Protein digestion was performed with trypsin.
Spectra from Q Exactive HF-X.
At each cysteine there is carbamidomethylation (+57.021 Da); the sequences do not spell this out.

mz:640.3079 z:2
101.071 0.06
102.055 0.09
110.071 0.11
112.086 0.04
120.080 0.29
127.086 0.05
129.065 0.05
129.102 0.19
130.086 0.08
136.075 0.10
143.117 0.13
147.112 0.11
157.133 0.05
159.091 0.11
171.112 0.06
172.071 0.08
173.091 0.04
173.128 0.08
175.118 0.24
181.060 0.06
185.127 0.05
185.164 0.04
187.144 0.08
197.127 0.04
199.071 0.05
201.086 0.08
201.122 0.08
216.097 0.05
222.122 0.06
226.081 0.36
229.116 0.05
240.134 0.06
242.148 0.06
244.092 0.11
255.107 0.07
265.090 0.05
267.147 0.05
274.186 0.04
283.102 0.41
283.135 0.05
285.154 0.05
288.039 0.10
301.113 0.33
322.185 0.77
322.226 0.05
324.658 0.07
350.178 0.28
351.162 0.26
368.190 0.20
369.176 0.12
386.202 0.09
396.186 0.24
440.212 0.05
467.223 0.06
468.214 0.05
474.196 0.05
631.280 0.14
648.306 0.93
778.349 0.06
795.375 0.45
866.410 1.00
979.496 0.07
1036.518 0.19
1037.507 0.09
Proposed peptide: ENGIAFPNDFR
How sure: 99%
Molecular formula: C57H82N16O18; Calculated mass: 1278.5993 Da; Precursor mass error: +1.5 ppm; Backbone bonds with an ion: 7 of 10; Neutral mass: 1278.601 Da
Annotation: a1 102.055, imm. R-NH3 112.086, imm. F 120.080, internal GI-CO 143.117, internal IA-CO 157.133, internal GI 171.112, internal NG 172.071, y1 175.118, internal IA 185.127, a2 216.097, b2-H2O 226.081, internal GIA 242.148, b2 244.092, b3-H2O 283.102, internal NGI 285.154, b3 301.113, y2 322.185, y5 2+ 324.658, b4-H2O 396.186, b5-H2O 467.223, internal FPND 474.196, y5-NH3 631.280, y5 648.306, y6-NH3 778.349, y6 795.375, y7 866.410, y8 979.496, y9 1036.518